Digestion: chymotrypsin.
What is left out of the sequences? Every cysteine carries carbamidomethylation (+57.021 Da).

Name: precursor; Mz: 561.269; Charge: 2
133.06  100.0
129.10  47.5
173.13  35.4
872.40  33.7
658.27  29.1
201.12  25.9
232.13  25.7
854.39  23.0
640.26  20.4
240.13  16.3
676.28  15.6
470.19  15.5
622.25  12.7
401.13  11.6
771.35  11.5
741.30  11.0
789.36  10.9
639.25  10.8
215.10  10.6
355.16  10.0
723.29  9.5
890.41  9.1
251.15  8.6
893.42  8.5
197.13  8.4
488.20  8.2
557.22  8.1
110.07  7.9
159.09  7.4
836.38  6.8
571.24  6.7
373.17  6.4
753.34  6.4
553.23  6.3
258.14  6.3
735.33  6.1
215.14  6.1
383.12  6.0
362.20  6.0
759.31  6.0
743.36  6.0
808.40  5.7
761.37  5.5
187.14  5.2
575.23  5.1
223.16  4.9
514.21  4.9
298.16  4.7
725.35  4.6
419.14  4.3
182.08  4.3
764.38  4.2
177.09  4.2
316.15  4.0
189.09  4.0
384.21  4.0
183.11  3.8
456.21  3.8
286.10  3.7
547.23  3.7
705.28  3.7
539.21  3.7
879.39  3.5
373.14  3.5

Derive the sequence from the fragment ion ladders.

The precursor has m/z 561.269 and charge 2+, which gives a neutral mass of 1120.523 Da.

b ions read from the N-terminal end; the starting point is a proton (1.007):
b2 258.14: +257.13 = a gap, perhaps A + W, or E + K, or R + T
b3 373.17: +115.03 = D
b4 488.20: +115.03 = D
b5 575.23: +87.03 = S
b6 676.28: +101.05 = T
b7 789.36: +113.08 = L/I
b8 890.41: +101.05 = T
Last b -> MH+ - H2O (whole peptide): 213.11 = a gap, perhaps G + R, or N + V

These singly charged ions give only part of the sequence: (257.13 Da)DDSTLT(213.11 Da). Each L may be isoleucine.

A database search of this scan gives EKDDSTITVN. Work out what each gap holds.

EK accounts for the 257.13 gap (calc. 257.138).
VN accounts for the 213.11 gap (calc. 213.111).
The peptide's calculated mass is 1120.525 Da.

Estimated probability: 99%
Fragment assignments:
y1: 133.06
int. TV-CO: 173.13
int. TV-H2O: 183.11
int. TI-CO: 187.14
int. ST: 189.09
int. TI-H2O: 197.13
int. TV: 201.12
y2-NH3: 215.10
int. TI: 215.14
y2: 232.13
b2-H2O: 240.13
b2: 258.14
y3-NH3: 316.15
b3-H2O: 355.16
b3: 373.17
int. DDST: 419.14
b4-H2O: 470.19
b4: 488.20
a5: 547.23
b5-H2O: 557.22
b5: 575.23
b6-H2O: 658.27
b6: 676.28
a7: 761.37
b7-H2O: 771.35
b7: 789.36
b8-H2O: 872.40
b8: 890.41